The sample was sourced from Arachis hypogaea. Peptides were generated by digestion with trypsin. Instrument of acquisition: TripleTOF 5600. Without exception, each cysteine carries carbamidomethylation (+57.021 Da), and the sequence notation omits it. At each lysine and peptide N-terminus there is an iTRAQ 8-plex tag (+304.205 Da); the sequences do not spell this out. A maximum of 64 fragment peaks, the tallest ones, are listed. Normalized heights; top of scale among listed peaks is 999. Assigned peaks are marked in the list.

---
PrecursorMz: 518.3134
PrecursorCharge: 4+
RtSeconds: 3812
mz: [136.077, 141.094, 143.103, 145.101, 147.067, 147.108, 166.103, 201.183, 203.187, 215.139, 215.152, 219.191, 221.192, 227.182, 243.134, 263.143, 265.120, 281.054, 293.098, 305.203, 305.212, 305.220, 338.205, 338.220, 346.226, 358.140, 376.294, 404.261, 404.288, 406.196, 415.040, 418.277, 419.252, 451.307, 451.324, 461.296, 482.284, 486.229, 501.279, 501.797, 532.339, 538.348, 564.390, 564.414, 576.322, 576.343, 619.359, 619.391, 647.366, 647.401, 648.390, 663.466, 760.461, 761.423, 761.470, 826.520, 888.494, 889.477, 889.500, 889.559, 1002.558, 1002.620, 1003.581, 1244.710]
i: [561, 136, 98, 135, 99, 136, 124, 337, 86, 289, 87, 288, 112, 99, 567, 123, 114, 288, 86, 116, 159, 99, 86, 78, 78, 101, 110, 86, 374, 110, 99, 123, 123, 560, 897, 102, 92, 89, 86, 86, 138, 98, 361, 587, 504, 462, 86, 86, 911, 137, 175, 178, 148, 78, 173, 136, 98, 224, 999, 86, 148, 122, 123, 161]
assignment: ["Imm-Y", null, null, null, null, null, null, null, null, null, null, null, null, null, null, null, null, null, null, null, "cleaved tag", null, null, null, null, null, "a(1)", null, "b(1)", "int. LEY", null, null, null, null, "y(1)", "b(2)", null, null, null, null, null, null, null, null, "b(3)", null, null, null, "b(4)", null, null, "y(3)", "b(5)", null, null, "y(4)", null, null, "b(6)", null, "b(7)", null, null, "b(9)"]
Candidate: VGDAIEILEYVLK (very strong)
Mods: only the fixed ones | Precursor mass error: +0.5 ppm | Explained intensity: 40% | Backbone bonds with an ion: 10 of 12 | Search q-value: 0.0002 | Protein's organism: Arachis hypogaea | Neutral mass: 2069.224 Da | Order taken from the database: L8-E9, V11-L12